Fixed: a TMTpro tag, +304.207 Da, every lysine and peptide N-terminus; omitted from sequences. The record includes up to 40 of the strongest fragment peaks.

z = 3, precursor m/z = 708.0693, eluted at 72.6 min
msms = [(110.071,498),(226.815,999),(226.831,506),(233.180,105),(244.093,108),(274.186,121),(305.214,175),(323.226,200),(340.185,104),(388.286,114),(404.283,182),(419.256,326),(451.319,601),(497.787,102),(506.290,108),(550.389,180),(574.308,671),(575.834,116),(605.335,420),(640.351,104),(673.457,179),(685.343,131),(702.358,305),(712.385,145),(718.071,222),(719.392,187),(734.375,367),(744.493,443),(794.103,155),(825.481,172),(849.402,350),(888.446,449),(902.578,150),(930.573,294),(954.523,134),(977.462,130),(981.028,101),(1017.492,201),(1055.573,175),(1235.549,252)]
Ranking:
1. VVLGAWHTEGSMVK, probability 99%
PTMs: only the fixed ones; Monoisotopic mass: 2121.1902 Da; Mass error: -1.9 ppm; Matched intensity: 33%; Neutral mass: 2121.186 Da; Order not fixed by the main ion series: V2-G4, G10-M12
Labelled peaks:
y1	451.319
immonium H	110.071
b5	744.493
b6	930.573
b1	404.283
y2	550.389
b4	673.457
tag ion	305.214
y7	1055.573
y5	825.481
a6	902.578
b11-H2O²⁺	712.385
y6	954.523
b8-H2O²⁺	575.834
Looks chimeric with: NWEDQEEWQGGWVR (3+, m/z 708.33): y2 274.186, y5 574.308, b2 605.335, b3 734.375, b4 849.402, y7 888.446, b5 977.462, y8 1017.492, b7 1235.549

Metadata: Enzyme: trypsin. Data acquired on Orbitrap Fusion Lumos.